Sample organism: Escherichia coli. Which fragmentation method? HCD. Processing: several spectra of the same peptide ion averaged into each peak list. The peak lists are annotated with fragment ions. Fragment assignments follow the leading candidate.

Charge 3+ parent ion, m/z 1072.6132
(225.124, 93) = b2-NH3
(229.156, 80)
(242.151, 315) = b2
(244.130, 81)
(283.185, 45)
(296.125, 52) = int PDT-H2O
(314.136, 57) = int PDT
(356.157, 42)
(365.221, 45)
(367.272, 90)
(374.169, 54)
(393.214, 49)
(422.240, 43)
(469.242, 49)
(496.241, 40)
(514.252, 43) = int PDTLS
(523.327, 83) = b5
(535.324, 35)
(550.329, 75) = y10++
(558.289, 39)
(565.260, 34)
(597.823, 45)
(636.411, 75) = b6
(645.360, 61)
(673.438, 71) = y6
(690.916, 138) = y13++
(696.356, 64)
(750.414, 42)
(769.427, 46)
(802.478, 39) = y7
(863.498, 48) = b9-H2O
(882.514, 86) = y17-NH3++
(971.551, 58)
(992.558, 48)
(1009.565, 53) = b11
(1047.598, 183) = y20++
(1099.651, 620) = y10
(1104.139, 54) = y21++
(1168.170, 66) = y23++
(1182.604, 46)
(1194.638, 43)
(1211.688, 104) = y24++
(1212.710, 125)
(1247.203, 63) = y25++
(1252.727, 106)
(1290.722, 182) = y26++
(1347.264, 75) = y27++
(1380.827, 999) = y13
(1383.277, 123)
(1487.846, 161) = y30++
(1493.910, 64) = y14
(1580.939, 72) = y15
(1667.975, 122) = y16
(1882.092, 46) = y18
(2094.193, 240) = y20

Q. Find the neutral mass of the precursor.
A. Result 3214.818 Da; calc: (m/z − 1.00728) × 3.

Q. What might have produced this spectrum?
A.
1. IQPIAISASGALPDTLSSLPALPSLEGLTVRK: 0.99